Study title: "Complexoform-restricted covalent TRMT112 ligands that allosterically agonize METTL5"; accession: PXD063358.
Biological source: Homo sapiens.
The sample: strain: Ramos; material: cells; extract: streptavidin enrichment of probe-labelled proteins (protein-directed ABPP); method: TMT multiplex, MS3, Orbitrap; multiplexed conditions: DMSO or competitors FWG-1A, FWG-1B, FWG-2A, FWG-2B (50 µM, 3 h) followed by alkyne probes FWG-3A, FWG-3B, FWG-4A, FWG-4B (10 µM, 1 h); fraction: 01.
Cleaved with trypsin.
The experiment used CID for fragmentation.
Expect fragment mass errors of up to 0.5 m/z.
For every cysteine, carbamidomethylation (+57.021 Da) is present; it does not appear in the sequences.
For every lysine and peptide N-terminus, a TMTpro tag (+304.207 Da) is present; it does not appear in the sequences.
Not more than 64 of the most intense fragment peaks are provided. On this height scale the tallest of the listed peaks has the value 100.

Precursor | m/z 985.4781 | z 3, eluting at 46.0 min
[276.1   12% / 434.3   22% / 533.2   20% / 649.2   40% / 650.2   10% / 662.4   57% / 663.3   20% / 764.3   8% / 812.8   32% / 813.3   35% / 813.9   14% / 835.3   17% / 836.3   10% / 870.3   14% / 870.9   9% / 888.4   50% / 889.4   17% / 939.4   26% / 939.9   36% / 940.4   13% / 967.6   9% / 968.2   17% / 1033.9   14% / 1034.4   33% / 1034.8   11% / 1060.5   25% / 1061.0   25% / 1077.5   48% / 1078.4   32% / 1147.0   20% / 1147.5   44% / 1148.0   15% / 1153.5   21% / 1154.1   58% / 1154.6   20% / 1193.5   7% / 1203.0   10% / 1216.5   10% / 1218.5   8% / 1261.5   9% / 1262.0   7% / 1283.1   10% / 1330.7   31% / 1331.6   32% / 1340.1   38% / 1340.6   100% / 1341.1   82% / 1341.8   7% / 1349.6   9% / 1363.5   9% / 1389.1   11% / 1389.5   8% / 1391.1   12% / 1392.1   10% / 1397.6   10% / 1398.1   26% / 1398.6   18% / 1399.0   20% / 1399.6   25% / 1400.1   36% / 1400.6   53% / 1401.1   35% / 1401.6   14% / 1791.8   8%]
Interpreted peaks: y2 = 276.1, b1 = 434.3, b2 = 533.2, y5 = 649.2, y5 isotope = 650.2, b3 = 662.4, b3 isotope = 663.3, y6 = 764.3, y11++ = 813.3, y7 = 835.3, y7 isotope = 836.3, y12++ = 870.3, b5 = 888.4, b5 isotope = 889.4, b11++ = 939.9, y15++ = 1034.4, b13++ = 1061.0, y9 = 1077.5, y9 isotope = 1078.4, y17++ = 1147.5, b15++ = 1154.1, b16++ = 1218.5, y19++ = 1261.5, b17++ = 1283.1, b9 = 1330.7, b18-H2O++ or b18-NH3++ = 1331.6, b18++ = 1340.6, b19++ = 1391.1
Assignment: EVEPEPTEDKDLEADEEDTR - 0.99
Elemental formula: C111[13C]14H198N26[15N]4O51
Calculated monoisotopic mass: 2953.4173 Da
Explained intensity: 54%
Backbone bonds with an ion: 14 of 19
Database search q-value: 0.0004
Protein's organism: Homo sapiens
Residues the ladder does not order: P4-E5, P6-E8, K10-D11, L12-E13